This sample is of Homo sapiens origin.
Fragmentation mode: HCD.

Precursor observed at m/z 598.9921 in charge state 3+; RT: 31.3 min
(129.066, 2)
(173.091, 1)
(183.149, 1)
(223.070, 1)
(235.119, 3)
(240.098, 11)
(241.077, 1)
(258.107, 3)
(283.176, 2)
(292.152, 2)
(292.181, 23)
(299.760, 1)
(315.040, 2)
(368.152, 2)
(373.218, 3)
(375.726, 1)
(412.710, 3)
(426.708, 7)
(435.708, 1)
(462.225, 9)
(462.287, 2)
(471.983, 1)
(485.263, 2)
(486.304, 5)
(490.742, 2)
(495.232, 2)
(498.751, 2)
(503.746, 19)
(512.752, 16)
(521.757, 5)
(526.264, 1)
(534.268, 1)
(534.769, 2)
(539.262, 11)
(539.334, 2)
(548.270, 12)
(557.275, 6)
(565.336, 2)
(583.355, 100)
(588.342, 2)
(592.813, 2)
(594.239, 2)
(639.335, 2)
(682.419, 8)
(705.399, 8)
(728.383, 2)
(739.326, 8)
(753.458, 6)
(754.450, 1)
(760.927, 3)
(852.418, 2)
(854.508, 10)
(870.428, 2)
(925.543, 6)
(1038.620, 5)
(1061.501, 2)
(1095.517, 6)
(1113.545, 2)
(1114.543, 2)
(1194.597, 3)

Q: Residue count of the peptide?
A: 16 residues in total.

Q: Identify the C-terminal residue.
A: Arginine, i.e. R.

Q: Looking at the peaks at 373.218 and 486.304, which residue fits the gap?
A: The interval measures 113.086 and matches leucine or isoleucine (L/I), residue mass 113.084.

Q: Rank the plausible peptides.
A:
1) EQQPHHLATAVPLTPR, 0.99

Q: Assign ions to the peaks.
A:
- 583.36: y(5)
- 292.18: y(5)^2+
- 512.75: b(9)-H2O^2+
- 548.27: b(10)-H2O^2+
- 240.10: b(2)-H2O
- 854.51: y(8)
- 462.23: b(8)-H2O^2+
- 682.42: y(6)
- 739.33: b(6)-H2O
- 705.40: y(13)^2+
- 426.71: b(7)-H2O^2+
- 1095.52: b(10)-H2O
- 557.28: b(10)^2+
- 925.54: y(9)
- 753.46: y(7)
- 521.76: b(9)^2+
- 486.30: y(4)
- 1038.62: y(10)
- 760.93: y(14)-NH3^2+
- 373.22: y(3)
- 258.11: b(2)
- 1194.60: b(11)-H2O
- 235.12: internal PH
- 1114.54: b(10) isotope
- 588.34: y(11)^2+
- 1113.55: b(10)
- 870.43: b(7)
- 852.42: b(7)-H2O
- 368.15: b(3)-H2O
- 565.34: y(5)-H2O
- 283.18: y(5)-H2O^2+
- 485.26: internal PHHL
- 435.71: b(7)^2+
- 241.08: b(2)-NH3
- 173.09: internal AT

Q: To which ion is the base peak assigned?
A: The peak at m/z 583.355 is y(5): the last 5 residues (PLTPR), charge 1+.

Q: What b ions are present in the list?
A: b2, b7, b9 and b10.

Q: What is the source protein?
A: Endonuclease/exonuclease/phosphatase family domain-containing protein 1 (EEPD1, Q7L9B9), residues 121 to 136.

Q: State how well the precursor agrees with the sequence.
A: From the calculated m/z, 598.9918, an error of +0.4 ppm follows.